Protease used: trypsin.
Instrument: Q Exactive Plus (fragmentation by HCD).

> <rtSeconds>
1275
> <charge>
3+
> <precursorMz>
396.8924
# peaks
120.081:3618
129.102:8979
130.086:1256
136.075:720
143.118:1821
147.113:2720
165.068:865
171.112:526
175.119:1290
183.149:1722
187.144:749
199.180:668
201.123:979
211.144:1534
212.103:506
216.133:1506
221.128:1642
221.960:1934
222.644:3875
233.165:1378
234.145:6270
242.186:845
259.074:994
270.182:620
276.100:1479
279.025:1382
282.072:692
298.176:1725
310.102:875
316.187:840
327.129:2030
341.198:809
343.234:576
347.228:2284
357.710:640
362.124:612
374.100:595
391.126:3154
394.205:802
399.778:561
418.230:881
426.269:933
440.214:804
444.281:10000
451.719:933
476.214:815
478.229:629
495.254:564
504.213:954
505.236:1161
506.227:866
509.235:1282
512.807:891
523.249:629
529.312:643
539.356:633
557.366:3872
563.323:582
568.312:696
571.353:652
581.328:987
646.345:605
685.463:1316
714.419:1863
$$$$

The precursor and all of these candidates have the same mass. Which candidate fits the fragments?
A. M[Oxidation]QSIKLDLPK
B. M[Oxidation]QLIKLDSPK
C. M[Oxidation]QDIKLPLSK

M[Oxidation]QDIKLPLSK (C). For the b and y ions, the match counts are 3 for A, 2 for B and 12 for C.

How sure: firm, 99%
Explained peaks:
* 129.10 = y1-H2O
* 130.09 = y1-NH3
* 147.11 = y1
* 183.15 = internal LP-CO
* 201.12 = internal LS
* 211.14 = internal LP
* 212.10 = b2-CH4SO
* 216.13 = y2-H2O
* 222.64 = y4++
* 234.15 = y2
* 242.19 = internal IK
* 259.07 = b2-NH3
* 270.18 = y5-H2O++
* 276.10 = b2
* 298.18 = internal PLS
* 327.13 = b3-CH4SO
* 343.23 = y6++
* 347.23 = y3
* 374.10 = b3-NH3
* 391.13 = b3
* 399.78 = y7++
* 426.27 = y4-H2O
* 440.21 = b4-CH4SO
* 444.28 = y4
* 476.21 = a4
* 504.21 = b4
* 512.81 = y9-NH3++
* 539.36 = y5-H2O
* 557.37 = y5
* 568.31 = b5-CH4SO
* 685.46 = y6